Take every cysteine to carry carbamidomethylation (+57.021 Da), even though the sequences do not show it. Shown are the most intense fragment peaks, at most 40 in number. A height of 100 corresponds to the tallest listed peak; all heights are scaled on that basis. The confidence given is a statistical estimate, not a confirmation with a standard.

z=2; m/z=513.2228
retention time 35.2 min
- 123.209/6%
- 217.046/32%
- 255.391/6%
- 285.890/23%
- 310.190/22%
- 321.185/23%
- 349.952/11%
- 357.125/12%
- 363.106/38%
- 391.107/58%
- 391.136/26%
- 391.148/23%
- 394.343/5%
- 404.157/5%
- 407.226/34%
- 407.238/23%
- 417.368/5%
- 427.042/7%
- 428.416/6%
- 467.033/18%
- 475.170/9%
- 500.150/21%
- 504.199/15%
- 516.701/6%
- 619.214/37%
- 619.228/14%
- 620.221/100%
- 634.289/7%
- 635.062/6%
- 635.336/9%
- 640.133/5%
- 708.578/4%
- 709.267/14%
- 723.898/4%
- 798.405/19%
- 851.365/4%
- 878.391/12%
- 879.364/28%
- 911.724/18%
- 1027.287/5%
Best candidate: FY[Phospho]IDPYK
Posterior probability: 0.90
PTMs: phosphorylation on Y2 | Bond coverage: 3 of 6 | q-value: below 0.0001 | Species: Homo sapiens | Precursor neutral mass: 1024.431 Da | Order taken from the database: F1-Y2, P5-K7
Marked peaks:
- 123.209/6% unknown
- 217.046/32% unknown
- 255.391/6% unknown
- 285.890/23% unknown
- 310.190/22% unknown
- 321.185/23% unknown
- 349.952/11% unknown
- 357.125/12% unknown
- 363.106/38% a2
- 391.107/58% b2
- 391.136/26% unknown
- 391.148/23% unknown
- 394.343/5% unknown
- 404.157/5% unknown
- 407.226/34% y3
- 407.238/23% unknown
- 417.368/5% unknown
- 427.042/7% unknown
- 428.416/6% unknown
- 467.033/18% unknown
- 475.170/9% unknown
- 500.150/21% unknown
- 504.199/15% b3
- 516.701/6% unknown
- 619.214/37% b4
- 619.228/14% unknown
- 620.221/100% unknown
- 634.289/7% unknown
- 635.062/6% unknown
- 635.336/9% y5
- 640.133/5% unknown
- 708.578/4% unknown
- 709.267/14% unknown
- 723.898/4% unknown
- 798.405/19% unknown
- 851.365/4% unknown
- 878.391/12% unknown
- 879.364/28% unknown
- 911.724/18% unknown
- 1027.287/5% unknown

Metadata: Source organism: Homo sapiens. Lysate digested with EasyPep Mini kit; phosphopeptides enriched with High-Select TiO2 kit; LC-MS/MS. Experimental condition: strain: HEK293T; material: cell lysate; extract: TiO2 phosphopeptide enrichment. The sample was digested using trypsin.